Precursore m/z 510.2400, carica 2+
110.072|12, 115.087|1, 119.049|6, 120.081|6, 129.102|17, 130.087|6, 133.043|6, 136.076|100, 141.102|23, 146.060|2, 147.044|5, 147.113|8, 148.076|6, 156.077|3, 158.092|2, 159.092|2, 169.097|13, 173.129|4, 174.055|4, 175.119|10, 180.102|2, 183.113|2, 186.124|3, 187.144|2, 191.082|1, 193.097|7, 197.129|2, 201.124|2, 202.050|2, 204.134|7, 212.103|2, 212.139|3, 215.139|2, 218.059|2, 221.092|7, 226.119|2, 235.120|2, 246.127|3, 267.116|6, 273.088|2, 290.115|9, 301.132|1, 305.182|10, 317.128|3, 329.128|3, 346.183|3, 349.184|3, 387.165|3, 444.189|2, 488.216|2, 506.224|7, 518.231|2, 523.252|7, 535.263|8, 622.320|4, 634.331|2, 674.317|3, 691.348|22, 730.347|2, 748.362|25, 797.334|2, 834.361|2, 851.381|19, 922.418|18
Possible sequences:
- PAC(+57.02)GVWSSR (99%)
Cleavages seen: 7 of 8 | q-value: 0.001
Annotated peaks:
mz,ion
133.043,imm C(cam)
141.102,a2
158.092,y1-NH3
159.092,imm W
169.097,b2
175.119,y1
301.132,a3
317.128,int C(+57.02)GV
329.128,b3
346.183,y6++
349.184,y3
518.231,y4-NH3
535.263,y4
634.331,y5
691.348,y6
834.361,y7-NH3
851.381,y7
922.418,y8

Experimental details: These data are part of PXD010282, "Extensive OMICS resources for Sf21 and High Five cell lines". The study covers Spodoptera frugiperda and Trichoplusia ni. Sample conditions: strain: Sf21; material: cells; extract: tryptic peptides, high pH reversed-phase prefractionated; method: MaxQuant Andromeda peak list, HCD FTMS. Peptides were produced with trypsin as the protease. Processing: isotope clusters collapsed and converted to charge 1; other peaks left as measured.